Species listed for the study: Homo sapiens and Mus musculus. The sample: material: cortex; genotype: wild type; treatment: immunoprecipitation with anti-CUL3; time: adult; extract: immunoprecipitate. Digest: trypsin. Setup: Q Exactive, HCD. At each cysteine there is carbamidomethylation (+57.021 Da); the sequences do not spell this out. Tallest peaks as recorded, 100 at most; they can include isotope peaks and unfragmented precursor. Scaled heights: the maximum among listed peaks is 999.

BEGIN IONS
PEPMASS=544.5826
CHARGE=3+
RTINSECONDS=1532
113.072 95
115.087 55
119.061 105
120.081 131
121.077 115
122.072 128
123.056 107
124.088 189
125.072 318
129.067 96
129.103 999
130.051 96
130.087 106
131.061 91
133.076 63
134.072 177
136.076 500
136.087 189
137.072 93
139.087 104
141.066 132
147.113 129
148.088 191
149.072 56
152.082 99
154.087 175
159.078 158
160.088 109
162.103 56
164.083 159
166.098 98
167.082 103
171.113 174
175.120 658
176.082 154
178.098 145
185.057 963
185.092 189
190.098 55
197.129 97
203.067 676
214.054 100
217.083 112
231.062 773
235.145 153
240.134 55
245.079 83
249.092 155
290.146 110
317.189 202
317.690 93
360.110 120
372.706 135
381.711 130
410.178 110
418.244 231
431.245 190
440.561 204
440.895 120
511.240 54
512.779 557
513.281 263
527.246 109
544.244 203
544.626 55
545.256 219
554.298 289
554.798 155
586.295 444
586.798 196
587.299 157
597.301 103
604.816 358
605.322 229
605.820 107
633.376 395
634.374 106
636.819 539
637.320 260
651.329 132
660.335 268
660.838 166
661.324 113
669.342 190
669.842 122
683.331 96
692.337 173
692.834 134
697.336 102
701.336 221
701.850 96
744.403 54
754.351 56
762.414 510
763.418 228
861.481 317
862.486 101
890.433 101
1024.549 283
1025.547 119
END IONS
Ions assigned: y1 (175.12) | y2 (290.15) | y3 (418.24) | y5 (633.38) | y5²⁺ (317.19) | y6 (762.41) | y6²⁺ (381.71) | y7 (861.48) | y7²⁺ (431.25) | y8 (1024.55) | y8²⁺ (512.78) | y9²⁺ (586.30) | y10²⁺ (636.82) | y11²⁺ (701.34) | b2 (231.06) | b3 (360.11) | y6-H2O (744.40) | y6-H2O²⁺ (372.71) | y9-CH4SO²⁺ (554.30) | y10-CH4SO²⁺ (604.82) | y11-CH4SO²⁺ (669.34) | y11-H2O²⁺ (692.34) | a2 (203.07) | internal ES (217.08) | internal DE (245.08) | internal TM[Oxidation] (249.09) | internal M[Oxidation]YV (410.18) | immonium Y (136.08) | y5²⁺ isotope (317.69) | y8²⁺ isotope (513.28) | y9-CH4SO²⁺ isotope (554.80) | y9²⁺ isotope (586.80) | y9²⁺ 2nd isotope (587.30) | y10-CH4SO²⁺ isotope (605.32) | y10-CH4SO²⁺ 2nd isotope (605.82) | y10²⁺ isotope (637.32) | y11-CH4SO²⁺ isotope (669.84) | y11-H2O²⁺ isotope (692.83) | y6 isotope (763.42) | y7 isotope (862.49) | y8 isotope (1025.55)
First choice: DDETM[Oxidation]YVESKKDR
Match probability: 0.99
PTMs: oxidation on M5; Molecular formula: C66H106N18O28S; Intensity explained: 54%; Bond coverage: 10 of 12; Observed mass: 1630.726 Da